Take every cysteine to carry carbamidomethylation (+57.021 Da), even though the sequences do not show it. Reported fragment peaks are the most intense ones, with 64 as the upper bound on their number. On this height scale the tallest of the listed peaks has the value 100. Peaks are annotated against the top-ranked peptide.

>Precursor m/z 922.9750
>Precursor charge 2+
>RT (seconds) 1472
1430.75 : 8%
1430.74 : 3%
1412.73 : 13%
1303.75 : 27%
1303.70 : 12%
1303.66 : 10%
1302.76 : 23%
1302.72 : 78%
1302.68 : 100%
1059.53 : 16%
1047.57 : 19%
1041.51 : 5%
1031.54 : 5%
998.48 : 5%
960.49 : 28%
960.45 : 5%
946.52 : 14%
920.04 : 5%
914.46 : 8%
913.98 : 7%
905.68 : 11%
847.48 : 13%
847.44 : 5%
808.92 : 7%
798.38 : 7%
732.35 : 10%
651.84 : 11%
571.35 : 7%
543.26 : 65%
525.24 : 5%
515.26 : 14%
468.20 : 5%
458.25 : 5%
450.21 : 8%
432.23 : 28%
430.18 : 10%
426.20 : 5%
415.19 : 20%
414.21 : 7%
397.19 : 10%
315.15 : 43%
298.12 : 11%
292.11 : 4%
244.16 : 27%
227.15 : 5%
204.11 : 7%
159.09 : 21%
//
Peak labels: 244.16 y2; 458.25 y4; 571.35 y5; 847.44 y7; 946.52 y8; 1047.57 y9; 1302.68 y12; 651.84 y12 2+; 1430.75 y13; 808.92 y14 2+; 415.19 b3; 543.26 b4; 798.38 b7; 998.48 b9; 1412.73 y13-H2O; 397.19 b3-H2O; 525.24 b4-H2O; 515.26 a4; 913.98 precursor-H2O 2+; 914.46 precursor-NH3 2+; 159.09 imm(W)
What it could be:
1. LDWQPGTTVFEIDVPK 99%
Calculated monoisotopic mass: 1843.9356 Da; Share of listed intensity explained: 49%; Cleavages seen: 9 of 15; Neutral mass: 1843.935 Da; Order not shown by the fragments: L1-D2, P5-T7, F10-E11, D13-V14, P15-K16

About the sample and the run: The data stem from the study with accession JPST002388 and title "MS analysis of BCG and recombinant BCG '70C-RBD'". Conditions of this sample: organism: Mycobacterium bovis BCG; medium: Sauton medium; extract: SDS-PAGE gel band, in-gel trypsin digest. The digestion used trypsin. MS/MS acquired on TripleTOF 5600.